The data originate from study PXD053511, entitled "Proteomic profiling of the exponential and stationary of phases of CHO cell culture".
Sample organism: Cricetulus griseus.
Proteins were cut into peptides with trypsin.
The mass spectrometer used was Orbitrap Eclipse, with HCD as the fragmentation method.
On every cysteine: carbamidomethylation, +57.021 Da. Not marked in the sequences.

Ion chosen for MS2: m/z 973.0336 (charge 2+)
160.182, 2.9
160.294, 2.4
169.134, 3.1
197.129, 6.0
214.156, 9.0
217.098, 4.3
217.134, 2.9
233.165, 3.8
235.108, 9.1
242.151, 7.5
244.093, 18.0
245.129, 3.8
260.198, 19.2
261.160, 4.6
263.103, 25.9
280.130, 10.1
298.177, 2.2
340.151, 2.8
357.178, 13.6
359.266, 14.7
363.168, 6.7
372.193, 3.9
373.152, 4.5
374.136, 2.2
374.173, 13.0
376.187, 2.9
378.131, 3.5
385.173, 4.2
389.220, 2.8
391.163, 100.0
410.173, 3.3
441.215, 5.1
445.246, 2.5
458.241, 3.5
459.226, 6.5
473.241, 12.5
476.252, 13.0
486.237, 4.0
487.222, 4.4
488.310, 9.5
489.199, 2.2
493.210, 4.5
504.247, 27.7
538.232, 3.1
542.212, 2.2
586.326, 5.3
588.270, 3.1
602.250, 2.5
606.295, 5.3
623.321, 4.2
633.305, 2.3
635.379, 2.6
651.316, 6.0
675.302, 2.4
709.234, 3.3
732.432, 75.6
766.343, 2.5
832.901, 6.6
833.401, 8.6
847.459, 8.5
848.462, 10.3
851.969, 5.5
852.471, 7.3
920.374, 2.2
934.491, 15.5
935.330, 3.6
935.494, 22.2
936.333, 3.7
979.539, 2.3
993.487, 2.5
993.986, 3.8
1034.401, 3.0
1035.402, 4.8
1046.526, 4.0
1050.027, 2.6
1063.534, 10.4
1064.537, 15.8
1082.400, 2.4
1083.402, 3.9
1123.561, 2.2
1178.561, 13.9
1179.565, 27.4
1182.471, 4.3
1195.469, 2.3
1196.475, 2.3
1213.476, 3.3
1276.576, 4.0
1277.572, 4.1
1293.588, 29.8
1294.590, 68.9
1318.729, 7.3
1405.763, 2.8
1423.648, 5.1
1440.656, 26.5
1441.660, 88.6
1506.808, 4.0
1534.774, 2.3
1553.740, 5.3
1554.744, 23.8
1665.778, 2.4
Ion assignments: 1318.729: y11, 1405.763: y12 +S, 1506.808: y13 +T, 851.969: y15 2+ +PV, 1063.534: b10-NH3, 852.471: y15 2+ isotope
Top candidate: IEPVTSPIENIISIYEK [fairly confident]
Molecular formula: C89H145N19O29; Mass error: +3.6 ppm; Explained intensity: 4%; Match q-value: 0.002; Observed mass: 1944.053 Da; Order taken from the database: I1-E2, P3-V4, P7-K17